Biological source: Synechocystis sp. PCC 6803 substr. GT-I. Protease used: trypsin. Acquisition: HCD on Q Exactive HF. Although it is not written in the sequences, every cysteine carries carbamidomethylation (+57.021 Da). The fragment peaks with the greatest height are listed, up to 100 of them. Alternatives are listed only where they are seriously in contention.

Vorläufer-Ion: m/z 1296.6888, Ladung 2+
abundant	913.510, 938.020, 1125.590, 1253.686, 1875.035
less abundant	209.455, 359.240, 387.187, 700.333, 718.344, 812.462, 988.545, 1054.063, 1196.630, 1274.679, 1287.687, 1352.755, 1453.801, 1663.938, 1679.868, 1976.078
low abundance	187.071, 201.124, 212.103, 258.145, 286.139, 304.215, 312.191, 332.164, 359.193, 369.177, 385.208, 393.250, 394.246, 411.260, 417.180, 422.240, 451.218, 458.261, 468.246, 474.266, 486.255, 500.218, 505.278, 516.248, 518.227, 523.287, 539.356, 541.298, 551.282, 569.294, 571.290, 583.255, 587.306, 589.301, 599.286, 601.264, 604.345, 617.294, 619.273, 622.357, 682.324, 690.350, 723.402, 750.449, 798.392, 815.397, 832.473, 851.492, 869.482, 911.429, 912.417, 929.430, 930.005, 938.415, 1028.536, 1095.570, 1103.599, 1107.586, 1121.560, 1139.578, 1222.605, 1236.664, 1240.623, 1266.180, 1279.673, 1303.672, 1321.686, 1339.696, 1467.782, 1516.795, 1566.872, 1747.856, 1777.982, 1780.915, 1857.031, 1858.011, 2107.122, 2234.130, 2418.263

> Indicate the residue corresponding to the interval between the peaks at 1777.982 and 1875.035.
The match is proline (P): gap 97.053, residue mass 97.053.

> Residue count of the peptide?
Peptide length = 24 residues.

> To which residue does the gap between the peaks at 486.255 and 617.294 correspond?
The gap amounts to 131.039; the matching residue is methionine (M) at residue mass 131.040.

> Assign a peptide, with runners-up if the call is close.
TVGEVMTPNPITVKPDTPLQDAIR (confidence 0.99)

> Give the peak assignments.
359.240 → y3 +AIR
474.266 → y4 +D
812.462 → y7 +PLQ
913.510 → y8 +T
1028.536 → y9 +D
1125.590 → y10 +P
1253.686 → y11 +K
1352.755 → y12 +V
1453.801 → y13 +T
1566.872 → y14 +I
1663.938 → y15 +P
832.473 → y15++
1777.982 → y16 +N
1875.035 → y17 +P
938.020 → y17++
1976.078 → y18 +T
988.545 → y18++
2107.122 → y19 +M
1054.063 → y19++
1103.599 → y20++ +V
1196.630 → y22++ +GE
201.124 → b2 +TV
258.145 → b3 +G
387.187 → b4 +E
486.255 → b5 +V
617.294 → b6 +M
718.344 → b7 +T
815.397 → b8 +P
1139.578 → b11 +NPI
1240.623 → b12 +T
1339.696 → b13 +V
1467.782 → b14 +K
1679.868 → b16 +PD
1780.915 → b17 +T
2234.130 → b21
2418.263 → b23 +AI
1107.586 → y10-H2O
1236.664 → y11-NH3
1857.031 → y17-H2O
1858.011 → y17-NH3
369.177 → b4-H2O
468.246 → b5-H2O
599.286 → b6-H2O
700.333 → b7-H2O
911.429 → b9-H2O
912.417 → b9-NH3
1121.560 → b11-H2O
1222.605 → b12-H2O
1321.686 → b13-H2O
359.193 → a4
458.261 → a5
589.301 → a6
690.350 → a7
1287.687 → p-H2O++
187.071 → int GE
212.103 → int PN
286.139 → int VGE
312.191 → int PIT
332.164 → int VMT
385.208 → int VGEV
411.260 → int PITV
417.180 → int GEVM
422.240 → int PNPI
523.287 → int PNPIT
539.356 → int PITVK
622.357 → int PNPITV

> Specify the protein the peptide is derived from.
IMP dehydrogenase (guaB, Q55552), residues 4 to 27.